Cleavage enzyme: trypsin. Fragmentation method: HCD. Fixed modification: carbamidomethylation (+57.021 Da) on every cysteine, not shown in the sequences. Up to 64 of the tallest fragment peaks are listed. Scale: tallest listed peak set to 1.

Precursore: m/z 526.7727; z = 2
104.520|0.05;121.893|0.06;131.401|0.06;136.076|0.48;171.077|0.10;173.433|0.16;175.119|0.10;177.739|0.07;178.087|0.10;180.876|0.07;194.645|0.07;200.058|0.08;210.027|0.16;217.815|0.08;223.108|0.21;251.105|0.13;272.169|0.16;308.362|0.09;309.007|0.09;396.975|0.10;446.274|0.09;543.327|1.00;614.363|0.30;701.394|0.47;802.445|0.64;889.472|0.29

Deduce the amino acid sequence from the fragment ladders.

In neutral form, the 2+ precursor at m/z 526.7727 has a mass of 1051.531 Da.

y ions in order from the C-terminus, measured from water plus a proton (19.018):
y1 175.119: +156.101 = R
y 446.274: +271.155 = an unresolved gap
y 543.327: +97.053 = P
y 614.363: +71.036 = A
y 701.394: +87.031 = S
y 802.445: +101.051 = T
y 889.472: +87.027 = S
Taking the last y ion from MH+ leaves 163.07 = Y

From these steps alone: YSTSAP<271.155>R.

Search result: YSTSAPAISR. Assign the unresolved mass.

AIS weighs 271.153, for the gap of 271.155.
Its calculated mass is 1051.530 Da, and the precursor gives 1051.531.

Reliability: 99%
What each peak is:
m/z 543.327: y5
m/z 802.445: y8
m/z 136.076: imm Y
m/z 701.394: y7
m/z 614.363: y6
m/z 889.472: y9
m/z 223.108: a2
m/z 272.169: y5(2+)
m/z 251.105: b2
m/z 175.119: y1
m/z 446.274: y4